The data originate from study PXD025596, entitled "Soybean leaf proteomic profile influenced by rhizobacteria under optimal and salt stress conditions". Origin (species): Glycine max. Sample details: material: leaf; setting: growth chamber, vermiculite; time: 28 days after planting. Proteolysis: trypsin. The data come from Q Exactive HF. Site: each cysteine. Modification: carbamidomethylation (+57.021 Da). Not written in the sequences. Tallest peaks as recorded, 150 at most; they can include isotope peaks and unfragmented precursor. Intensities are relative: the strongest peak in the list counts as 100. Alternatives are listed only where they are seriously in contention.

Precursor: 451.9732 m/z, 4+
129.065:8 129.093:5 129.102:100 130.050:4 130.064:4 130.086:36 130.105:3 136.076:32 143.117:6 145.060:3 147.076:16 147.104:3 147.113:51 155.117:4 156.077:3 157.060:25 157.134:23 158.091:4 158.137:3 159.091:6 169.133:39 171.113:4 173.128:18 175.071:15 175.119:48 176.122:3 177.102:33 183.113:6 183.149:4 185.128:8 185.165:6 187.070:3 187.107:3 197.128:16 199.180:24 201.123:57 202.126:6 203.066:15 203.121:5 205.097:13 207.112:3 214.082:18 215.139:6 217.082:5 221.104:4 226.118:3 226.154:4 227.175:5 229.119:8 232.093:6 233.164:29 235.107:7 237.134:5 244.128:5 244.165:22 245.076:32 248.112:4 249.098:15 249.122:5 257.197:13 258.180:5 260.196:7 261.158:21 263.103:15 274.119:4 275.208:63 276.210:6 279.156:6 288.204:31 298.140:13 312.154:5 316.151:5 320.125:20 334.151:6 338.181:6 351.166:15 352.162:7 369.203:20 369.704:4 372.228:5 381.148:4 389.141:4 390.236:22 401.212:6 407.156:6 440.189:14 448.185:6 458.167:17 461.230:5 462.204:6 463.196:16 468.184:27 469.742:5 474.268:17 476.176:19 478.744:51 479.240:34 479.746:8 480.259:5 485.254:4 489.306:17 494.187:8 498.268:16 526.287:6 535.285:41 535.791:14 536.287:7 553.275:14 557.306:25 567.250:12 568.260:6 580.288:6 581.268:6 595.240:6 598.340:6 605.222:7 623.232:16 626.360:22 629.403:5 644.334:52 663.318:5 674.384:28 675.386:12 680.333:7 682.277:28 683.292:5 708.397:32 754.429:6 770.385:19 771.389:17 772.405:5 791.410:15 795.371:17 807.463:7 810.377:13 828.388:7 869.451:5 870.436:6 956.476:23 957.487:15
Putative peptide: SSGFDEILSDQHVDKK (confident)
Modified residues: none
Elemental formula: C77H121N21O29
Error: -0.1 ppm
Matched intensity: 38%
Backbone bonds with an ion: 13 of 15
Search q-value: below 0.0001
Protein: 6-phosphogluconate dehydrogenase, decarboxylating (LOC100799034, A0A0R0EHR6)
Organism: Glycine max
Fragment annotation: 129.10: y(1)-H2O | 130.09: y(1)-NH3 | 147.08: a(2) | 147.11: y(1) | 157.06: b(2)-H2O | 175.07: b(2) | 187.11: y(3)-NH3^2 | 214.08: b(3)-H2O | 232.09: b(3) | 257.20: y(2)-H2O | 258.18: y(2)-NH3 | 275.21: y(2) | 276.21: y(2) 13C | 298.14: int. LSD-H2O | 316.15: int. LSD | 320.13: int. GFD | 352.16: int. HVD | 369.20: y(6)-NH3^2 | 369.70: y(6)-NH3^2 13C | 372.23: y(3)-H2O | 390.24: y(3) | 407.16: int. SGFD | 468.18: int. SDQH | 469.74: y(8)-H2O^2 | 476.18: b(5)-H2O | 478.74: y(8)^2 | 480.26: int. HVDK | 489.31: y(4) | 494.19: b(5) | 526.29: y(9)-H2O^2 | 535.29: y(9)^2 | 535.79: y(9)^2 13C | 595.24: a(6) | 605.22: b(6)-H2O | 623.23: b(6) | 626.36: y(5) | 754.43: y(6) | 869.45: y(7) | 956.48: y(8) | 957.49: y(8) 13C